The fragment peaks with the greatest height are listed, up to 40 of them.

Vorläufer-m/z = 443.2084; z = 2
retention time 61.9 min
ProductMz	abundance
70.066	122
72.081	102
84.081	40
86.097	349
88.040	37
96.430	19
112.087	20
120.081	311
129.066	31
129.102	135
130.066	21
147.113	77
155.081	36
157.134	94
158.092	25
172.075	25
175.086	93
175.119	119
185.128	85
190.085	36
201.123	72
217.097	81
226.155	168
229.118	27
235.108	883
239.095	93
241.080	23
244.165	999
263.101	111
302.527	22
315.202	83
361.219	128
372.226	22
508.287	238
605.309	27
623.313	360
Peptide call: DFDFSVR, good
Modifications: none | Molecular formula: C40H56N10O13 | Calculated mass: 884.4028 Da | Precursor error: -0.7 ppm | Explained intensity: 46% | Backbone bonds with an ion: 4 of 6 | Residues whose order the peaks leave open: D1-F2, S5-V6
Peak labels: 175.119 y1, 361.219 y3, 508.287 y4, 623.313 y5, 263.101 b2, 158.092 y1-NH3, 605.309 y5-H2O, 88.040 a1, 235.108 a2, 72.081 immonium V, 112.087 immonium R-NH3, 120.081 immonium F

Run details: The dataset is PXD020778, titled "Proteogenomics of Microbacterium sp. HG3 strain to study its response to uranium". Organism: Microbacterium sp. Sample conditions: strain: HG3. Enzymatic digestion was performed using trypsin. Instrument used: Q Exactive HF.